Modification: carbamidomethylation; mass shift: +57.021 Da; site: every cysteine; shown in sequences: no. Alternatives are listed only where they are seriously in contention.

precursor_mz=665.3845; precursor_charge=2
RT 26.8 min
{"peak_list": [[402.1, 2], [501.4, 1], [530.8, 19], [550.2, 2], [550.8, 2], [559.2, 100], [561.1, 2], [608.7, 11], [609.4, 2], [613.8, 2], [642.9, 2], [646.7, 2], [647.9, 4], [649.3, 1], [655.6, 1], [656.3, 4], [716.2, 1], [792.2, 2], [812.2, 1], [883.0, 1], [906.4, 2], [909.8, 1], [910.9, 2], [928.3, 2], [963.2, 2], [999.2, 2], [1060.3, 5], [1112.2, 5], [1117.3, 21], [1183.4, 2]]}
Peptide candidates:
1. IVGPGNQYVALAK | confident, 99%
Modified residues: none | Formula: C61H100N16O17 | Precursor error: +6.9 ppm | Share of listed intensity explained: 84% | Bond coverage: 6 of 12 | Protein: Histidinol dehydrogenase (hisD, A0A2T5IDB5) | Organism: Trichococcus patagoniensis | Neutral mass: 1328.754 Da | Residues whose order the peaks leave open: P4-N6, Q7-L11
Ions assigned: 792.2 (y7); 1060.3 (y10); 530.8 (y10 2+); 1117.3 (y11); 559.2 (y11 2+); 608.7 (y12 2+); 1112.2 (b11); 1183.4 (b12); 647.9 (b7-H2O); 656.3 (p-H2O 2+)

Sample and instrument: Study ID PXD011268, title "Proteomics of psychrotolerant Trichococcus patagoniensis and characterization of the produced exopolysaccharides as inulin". Taxon: Trichococcus patagoniensis. Conditions of this sample: strain: DSM 18806T; material: cells; treatment: growth at 30 °C; extract: French press lysate, in-gel tryptic digest; fraction: gel slice b. Protein digestion was performed with trypsin. Spectra were recorded on LTQ Orbitrap using CID fragmentation. The fragment scans are low resolution (about ±0.5 m/z).